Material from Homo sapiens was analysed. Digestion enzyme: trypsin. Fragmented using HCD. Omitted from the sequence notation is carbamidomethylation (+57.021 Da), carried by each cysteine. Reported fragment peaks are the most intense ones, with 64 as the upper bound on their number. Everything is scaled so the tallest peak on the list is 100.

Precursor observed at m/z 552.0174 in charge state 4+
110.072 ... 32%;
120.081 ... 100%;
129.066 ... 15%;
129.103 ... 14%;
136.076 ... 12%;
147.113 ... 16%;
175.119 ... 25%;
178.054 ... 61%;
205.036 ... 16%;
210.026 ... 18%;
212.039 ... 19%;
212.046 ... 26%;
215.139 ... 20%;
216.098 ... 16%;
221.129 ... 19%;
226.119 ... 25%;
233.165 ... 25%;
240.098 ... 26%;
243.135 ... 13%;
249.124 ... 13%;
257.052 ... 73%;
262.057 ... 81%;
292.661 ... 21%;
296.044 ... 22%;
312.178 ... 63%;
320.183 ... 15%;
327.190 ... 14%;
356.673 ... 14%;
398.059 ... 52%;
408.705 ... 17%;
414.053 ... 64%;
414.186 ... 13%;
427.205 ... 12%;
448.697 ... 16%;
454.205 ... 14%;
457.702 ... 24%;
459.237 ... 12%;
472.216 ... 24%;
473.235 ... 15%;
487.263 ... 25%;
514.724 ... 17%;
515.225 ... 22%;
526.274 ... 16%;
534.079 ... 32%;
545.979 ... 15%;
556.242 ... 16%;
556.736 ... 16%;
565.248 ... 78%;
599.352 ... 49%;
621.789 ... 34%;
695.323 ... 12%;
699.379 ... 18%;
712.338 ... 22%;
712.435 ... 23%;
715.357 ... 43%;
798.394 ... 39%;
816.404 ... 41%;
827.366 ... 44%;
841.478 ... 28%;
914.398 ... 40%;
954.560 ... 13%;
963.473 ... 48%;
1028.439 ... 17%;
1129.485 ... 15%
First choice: SGSRVPMTFITNSN[+0.9840]GEVDHR (confident, 99%)
Formula: C91H145N29O33S
Theoretical neutral mass: 2204.0280 Da
Precursor error: +5.6 ppm
Bond coverage: 14 of 19
Source protein: Zinc finger protein 281 (ZNF281, Q9Y2X9)
Neutral mass: 2204.040 Da
Identified fragments: 175.119 (y1 +R), 312.178 (y2 +H), 427.205 (y3 +D), 526.274 (y4 +V), 712.338 (y6 +GE), 356.673 (y6++), 827.366 (y7 +N[+0.9840]), 414.186 (y7++), 914.398 (y8 +S), 457.702 (y8++), 1028.439 (y9 +N), 514.724 (y9++), 1129.485 (y10 +T), 565.248 (y10++), 621.789 (y11++ +I), 695.323 (y12++ +F), 487.263 (b5), 292.661 (b6++ +P), 715.357 (b7 +M), 816.404 (b8 +T), 408.705 (b8++), 963.473 (b9 +F), 448.697 (y8-H2O++), 556.242 (y10-H2O++), 556.736 (y10-NH3++), 798.394 (b8-H2O), 473.235 (b9-H2O++), 215.139 (internal IT), 216.098 (internal TN), 221.129 (internal TF-CO), 249.124 (internal TF), 110.072 (immonium H), 120.081 (immonium F)